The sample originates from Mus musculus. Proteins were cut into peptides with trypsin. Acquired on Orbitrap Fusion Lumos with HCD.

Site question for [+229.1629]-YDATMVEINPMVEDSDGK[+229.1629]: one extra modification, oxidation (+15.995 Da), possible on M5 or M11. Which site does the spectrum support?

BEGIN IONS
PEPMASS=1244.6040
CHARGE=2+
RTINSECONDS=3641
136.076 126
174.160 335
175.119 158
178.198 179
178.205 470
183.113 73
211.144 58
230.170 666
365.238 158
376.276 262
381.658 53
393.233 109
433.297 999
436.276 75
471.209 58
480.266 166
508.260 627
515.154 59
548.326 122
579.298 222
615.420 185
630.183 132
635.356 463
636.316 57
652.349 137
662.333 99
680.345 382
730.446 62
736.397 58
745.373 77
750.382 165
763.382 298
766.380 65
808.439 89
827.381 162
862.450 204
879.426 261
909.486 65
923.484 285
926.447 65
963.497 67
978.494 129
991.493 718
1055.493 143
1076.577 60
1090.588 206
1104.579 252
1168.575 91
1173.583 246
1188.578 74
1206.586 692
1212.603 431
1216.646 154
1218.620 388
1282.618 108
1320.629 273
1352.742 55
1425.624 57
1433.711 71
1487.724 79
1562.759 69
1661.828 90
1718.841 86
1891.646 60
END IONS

The ions b5 at 827.381, y9 at 1206.586 and y10 at 1320.629 fit M5 and not M11. The site is M5, and the peptide is written [+229.1629]-YDATM[+15.9949]VEINPMVEDSDGK[+229.1629].

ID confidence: 0.99
Fragment annotation: y1 = 376.28 | y2 = 433.30 | y3 = 548.33 | y4 = 635.36 | y5 = 750.38 | y6 = 879.43 | y7 = 978.49 | y9 = 1206.59 | y10 = 1320.63 | y11 = 1433.71 | y12 = 1562.76 | y13 = 1661.83 | b1 = 393.23 | b2 = 508.26 | b3 = 579.30 | b4 = 680.35 | b5 = 827.38 | b6 = 926.45 | b7 = 1055.49 | b8 = 1168.58 | b9 = 1282.62 | y9-H2O = 1188.58 | b4-H2O = 662.33 | b5-CH4SO = 763.38 | b6-CH4SO = 862.45 | b7-CH4SO = 991.49 | b8-CH4SO = 1104.58 | b9-CH4SO = 1218.62 | a1 = 365.24 | a2 = 480.27 | a4 = 652.35 | prec-CH4SO++ = 1212.60 | imm Y = 136.08 | intact tag = 230.17